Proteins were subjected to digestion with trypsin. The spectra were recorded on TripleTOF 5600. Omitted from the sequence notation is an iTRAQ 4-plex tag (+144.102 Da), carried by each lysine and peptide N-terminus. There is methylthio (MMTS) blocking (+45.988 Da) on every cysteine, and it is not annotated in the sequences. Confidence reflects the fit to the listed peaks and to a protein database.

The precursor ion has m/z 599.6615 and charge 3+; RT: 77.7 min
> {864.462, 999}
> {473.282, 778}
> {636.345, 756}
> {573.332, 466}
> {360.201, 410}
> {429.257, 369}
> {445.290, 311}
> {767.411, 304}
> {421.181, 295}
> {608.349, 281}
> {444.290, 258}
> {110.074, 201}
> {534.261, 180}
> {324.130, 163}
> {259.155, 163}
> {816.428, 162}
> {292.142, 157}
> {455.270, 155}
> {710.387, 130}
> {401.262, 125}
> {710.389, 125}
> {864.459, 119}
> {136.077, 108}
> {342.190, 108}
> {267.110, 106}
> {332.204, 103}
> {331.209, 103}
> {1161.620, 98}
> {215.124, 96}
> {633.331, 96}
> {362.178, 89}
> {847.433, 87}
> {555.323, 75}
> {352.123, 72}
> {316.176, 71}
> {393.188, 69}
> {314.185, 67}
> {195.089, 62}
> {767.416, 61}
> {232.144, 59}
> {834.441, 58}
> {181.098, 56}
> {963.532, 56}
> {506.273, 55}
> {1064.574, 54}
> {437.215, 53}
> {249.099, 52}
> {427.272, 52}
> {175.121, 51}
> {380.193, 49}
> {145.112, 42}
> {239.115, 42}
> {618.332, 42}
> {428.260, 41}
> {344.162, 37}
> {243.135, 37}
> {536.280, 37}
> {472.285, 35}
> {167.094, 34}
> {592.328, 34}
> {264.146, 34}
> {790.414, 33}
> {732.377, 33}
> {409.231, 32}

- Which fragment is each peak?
  110.074 immonium H, 136.077 immonium Y, 175.121 y1, 195.089 internal GH, 232.144 y2, 259.155 b1, 292.142 internal PGH, 314.185 y3-NH3, 324.130 internal GHE, 331.209 y3, 332.204 a2, 342.190 b2-H2O, 360.201 b2, 362.178 internal HEI-H2O, 380.193 internal HEI, 421.181 internal PGHE, 427.272 y4-NH3, 437.215 internal GHEI, 444.290 y4, 445.290 a3, 455.270 b3-H2O, 473.282 b3, 534.261 internal PGHEI, 555.323 y5-H2O, 573.332 y5, 608.349 a4, 618.332 b4-H2O, 633.331 internal PGHEIV, 636.345 b4, 710.389 y6, 767.416 y7, 816.428 b6-H2O, 834.441 b6, 847.433 y8-NH3, 864.462 y8, 963.532 y9, 1064.574 y10, 1161.620 y11

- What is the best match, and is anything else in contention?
  NTLYPTVPGHEIVGR (almost certain)